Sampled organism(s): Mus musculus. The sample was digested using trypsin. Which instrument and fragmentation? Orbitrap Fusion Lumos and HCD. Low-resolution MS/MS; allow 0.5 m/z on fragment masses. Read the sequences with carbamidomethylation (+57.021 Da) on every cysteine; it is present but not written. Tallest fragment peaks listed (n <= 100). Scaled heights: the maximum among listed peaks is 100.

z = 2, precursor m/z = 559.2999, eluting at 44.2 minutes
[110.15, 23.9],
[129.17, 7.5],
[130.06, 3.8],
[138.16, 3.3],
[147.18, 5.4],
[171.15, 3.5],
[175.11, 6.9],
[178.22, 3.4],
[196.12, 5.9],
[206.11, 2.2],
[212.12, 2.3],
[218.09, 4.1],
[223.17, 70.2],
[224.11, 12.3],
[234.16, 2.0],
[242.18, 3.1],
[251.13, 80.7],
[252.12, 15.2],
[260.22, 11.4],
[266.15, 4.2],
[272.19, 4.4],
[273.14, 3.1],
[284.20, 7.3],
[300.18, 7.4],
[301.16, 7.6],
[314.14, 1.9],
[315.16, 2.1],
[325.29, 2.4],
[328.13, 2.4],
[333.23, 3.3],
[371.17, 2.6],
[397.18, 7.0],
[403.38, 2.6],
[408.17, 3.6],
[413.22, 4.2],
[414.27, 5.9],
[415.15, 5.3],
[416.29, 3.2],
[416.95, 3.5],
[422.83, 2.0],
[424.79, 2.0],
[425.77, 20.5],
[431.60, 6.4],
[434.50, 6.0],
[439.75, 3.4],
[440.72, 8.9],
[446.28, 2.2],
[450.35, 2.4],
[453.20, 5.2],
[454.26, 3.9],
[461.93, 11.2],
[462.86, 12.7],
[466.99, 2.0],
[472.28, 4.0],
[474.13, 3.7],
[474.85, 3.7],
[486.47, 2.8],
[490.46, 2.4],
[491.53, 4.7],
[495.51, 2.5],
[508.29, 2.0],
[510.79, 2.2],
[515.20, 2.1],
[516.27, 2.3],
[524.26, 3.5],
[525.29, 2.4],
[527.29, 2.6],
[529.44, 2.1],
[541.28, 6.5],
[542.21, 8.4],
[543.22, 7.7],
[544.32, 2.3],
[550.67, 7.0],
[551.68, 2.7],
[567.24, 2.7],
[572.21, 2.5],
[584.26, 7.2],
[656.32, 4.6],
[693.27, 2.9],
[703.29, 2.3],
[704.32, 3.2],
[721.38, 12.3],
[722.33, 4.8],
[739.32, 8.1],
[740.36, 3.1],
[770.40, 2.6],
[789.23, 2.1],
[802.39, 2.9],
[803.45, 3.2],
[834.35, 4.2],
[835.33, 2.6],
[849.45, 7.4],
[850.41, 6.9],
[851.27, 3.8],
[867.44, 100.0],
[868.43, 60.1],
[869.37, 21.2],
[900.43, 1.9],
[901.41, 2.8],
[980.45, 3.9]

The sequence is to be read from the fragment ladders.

From precursor m/z 559.2999 and charge 2+, the neutral mass comes to 1116.585 Da.

We read the y series from the C-terminus, starting from water plus a proton (19.018):
y1 147.18: +128.16 = K/Q
y2 284.20: +137.02 = H
y3 415.15: +130.95 = M
y5 656.32: +241.17 = maybe K/Q + L/I; order not shown
y6 770.40: +114.08 = N
y7 867.44: +97.04 = P
y8 980.45: +113.01 = L/I
Remaining mass between the last y ion and MH+: 137.14 = H

The b series is read from the N-terminus and starts from a proton (1.007):
b2 251.13: +250.12 = maybe H + L/I, or S + Y; order not shown
b? 703.29: +452.16 = an unassigned stretch
b? 834.35: +131.06 = M
Last b ion to MH+ minus water: 265.23 = maybe H + K/Q; order not shown

These singly charged ions give only part of the sequence: HLPN{241.17}MH(K/Q). I and L are not distinguished.

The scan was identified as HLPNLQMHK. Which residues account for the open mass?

The gap of 241.17 is LQ, calculated 241.143.
Whole peptide: calculated 1116.586 Da, measured 1116.585.

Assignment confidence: 99%
Marked peaks:
  147.18 y1
  284.20 y2
  415.15 y3
  656.32 y5
  770.40 y6
  867.44 y7
  980.45 y8
  251.13 b2
  703.29 b6
  834.35 b7
  266.15 y2-H2O
  397.18 y3-H2O
  223.17 a2
  835.33 b7 isotope
  868.43 y7 isotope